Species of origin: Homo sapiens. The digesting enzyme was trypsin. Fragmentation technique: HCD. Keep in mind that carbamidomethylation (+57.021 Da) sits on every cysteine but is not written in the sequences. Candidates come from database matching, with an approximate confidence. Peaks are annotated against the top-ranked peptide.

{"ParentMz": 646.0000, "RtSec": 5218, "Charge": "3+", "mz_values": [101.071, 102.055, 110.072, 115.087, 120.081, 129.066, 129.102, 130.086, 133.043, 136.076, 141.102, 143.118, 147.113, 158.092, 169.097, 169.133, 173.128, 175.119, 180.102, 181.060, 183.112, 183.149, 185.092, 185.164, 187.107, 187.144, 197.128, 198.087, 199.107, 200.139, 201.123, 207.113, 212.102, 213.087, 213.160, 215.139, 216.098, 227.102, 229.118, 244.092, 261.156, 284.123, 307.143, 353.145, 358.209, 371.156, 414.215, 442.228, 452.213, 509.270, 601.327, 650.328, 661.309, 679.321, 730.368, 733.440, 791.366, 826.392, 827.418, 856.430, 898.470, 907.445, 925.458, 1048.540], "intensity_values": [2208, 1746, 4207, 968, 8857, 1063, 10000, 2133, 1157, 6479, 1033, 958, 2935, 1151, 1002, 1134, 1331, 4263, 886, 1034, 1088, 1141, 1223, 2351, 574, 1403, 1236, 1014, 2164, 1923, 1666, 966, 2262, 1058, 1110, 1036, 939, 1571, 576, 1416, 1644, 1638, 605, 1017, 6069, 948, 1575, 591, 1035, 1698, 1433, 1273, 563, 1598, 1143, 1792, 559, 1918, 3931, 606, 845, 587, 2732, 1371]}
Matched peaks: 101.071 (Q immonium), 102.055 (E immonium), 120.081 (F immonium), 129.102 (y1-H2O), 130.086 (y1-NH3), 147.113 (y1), 261.156 (y2), 284.123 (internal PEG), 358.209 (y3), 371.156 (internal PEGS), 414.215 (y8++), 601.327 (y6), 661.309 (b5-H2O), 679.321 (b5), 730.368 (y7), 826.392 (b6), 827.418 (y8), 898.470 (y9), 907.445 (b7-H2O), 925.458 (b7)
Candidates:
#1 [+43.0058]-KFMQTFVLAPEGSVPNK	0.90
Modified residues: carbamylation on the N-terminus; Elemental formula: C88H138N22O25S; Calculated mass: 1934.9924 Da; Protein match: Ras GTPase-activating protein-binding protein 2 (G3BP2, Q9UN86); Protein positions: 107-123; Organism: Homo sapiens; Precursor neutral mass: 1934.978 Da